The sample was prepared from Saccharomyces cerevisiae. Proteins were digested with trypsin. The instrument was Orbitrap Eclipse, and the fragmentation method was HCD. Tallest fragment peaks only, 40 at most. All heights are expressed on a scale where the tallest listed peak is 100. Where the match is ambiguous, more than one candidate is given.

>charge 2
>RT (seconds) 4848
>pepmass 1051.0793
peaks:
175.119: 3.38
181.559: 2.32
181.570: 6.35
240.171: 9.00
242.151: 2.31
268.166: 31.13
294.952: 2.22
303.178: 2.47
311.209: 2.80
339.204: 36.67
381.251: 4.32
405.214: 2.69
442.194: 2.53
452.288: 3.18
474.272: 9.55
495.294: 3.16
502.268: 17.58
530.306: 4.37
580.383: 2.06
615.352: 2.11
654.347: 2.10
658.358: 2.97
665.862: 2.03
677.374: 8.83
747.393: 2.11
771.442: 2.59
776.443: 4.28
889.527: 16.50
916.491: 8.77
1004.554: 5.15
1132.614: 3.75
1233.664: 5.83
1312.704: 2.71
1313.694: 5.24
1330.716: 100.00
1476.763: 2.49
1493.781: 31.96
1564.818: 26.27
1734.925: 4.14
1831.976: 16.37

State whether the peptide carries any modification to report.
Yes - acetylation on K5.

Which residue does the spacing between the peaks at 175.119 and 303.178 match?
Subtraction gives 128.059, which matches the residue mass of glutamine (Q) (128.059).

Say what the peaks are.
* 175.119 = y(1)
* 303.178 = y(2)
* 530.306 = y(4)
* 677.374 = y(5)
* 776.443 = y(6)
* 889.527 = y(7)
* 1004.554 = y(8)
* 1132.614 = y(9)
* 1233.664 = y(10)
* 1330.716 = y(11)
* 665.862 = y(11)²⁺
* 1493.781 = y(12)
* 747.393 = y(12)²⁺
* 1564.818 = y(13)
* 1734.925 = y(14)
* 1831.976 = y(15)
* 916.491 = y(15)²⁺
* 771.442 = b(7)
* 1312.704 = y(11)-H2O
* 1313.694 = y(11)-NH3
* 1476.763 = y(12)-NH3
* 240.171 = int(PK[+42.0106]-CO)
* 242.151 = int(K[+42.0106]A)
* 268.166 = int(PK[+42.0106])
* 339.204 = int(PK[+42.0106]A)
* 381.251 = int(LPK[+42.0106])
* 405.214 = int(K[+42.0106]AY)
* 442.194 = int(PTQD)
* 452.288 = int(LPK[+42.0106]A)
* 474.272 = int(LVFN)
* 502.268 = int(PK[+42.0106]AY)
* 654.347 = int(PTQDLV)

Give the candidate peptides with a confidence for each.
GVLPK[+42.0106]AYPTQDLVFNLQR, 0.99